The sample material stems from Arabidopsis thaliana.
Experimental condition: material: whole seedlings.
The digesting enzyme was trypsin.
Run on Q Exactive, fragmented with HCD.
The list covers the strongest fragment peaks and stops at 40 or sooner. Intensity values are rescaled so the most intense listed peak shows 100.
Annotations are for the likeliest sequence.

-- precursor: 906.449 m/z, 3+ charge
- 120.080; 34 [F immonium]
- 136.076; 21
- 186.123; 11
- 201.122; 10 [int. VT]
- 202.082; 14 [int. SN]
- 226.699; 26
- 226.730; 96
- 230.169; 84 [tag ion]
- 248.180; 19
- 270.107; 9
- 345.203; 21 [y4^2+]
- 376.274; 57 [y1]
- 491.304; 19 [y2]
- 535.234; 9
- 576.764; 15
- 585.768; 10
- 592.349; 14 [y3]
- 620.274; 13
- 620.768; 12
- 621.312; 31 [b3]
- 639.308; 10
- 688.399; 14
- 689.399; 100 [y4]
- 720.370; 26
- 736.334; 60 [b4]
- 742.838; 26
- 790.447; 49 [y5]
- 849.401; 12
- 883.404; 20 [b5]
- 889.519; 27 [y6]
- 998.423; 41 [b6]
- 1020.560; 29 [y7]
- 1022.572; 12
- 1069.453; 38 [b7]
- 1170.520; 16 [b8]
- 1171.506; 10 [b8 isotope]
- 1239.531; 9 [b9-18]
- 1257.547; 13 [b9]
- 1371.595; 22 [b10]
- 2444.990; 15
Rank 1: [TMT6plex]-FEDN[Deamidated]FDATSNLNVMVTPTDK[TMT6plex] (0.99)
Modifications: a TMT 6/10/11-plex tag on the N-terminus, deamidation on N4 and a TMT 6/10/11-plex tag on K20; Molecular formula: C113[13C]8H187N25[15N]2O41S; Theoretical neutral mass: 2716.3308 Da; Protein: Oxygen-evolving enhancer protein 2-1, chloroplastic (PSBP1, Q42029); Protein's organism: Arabidopsis thaliana; Neutral mass: 2716.325 Da; Stretches of unproven order: F1-D3, L11-V13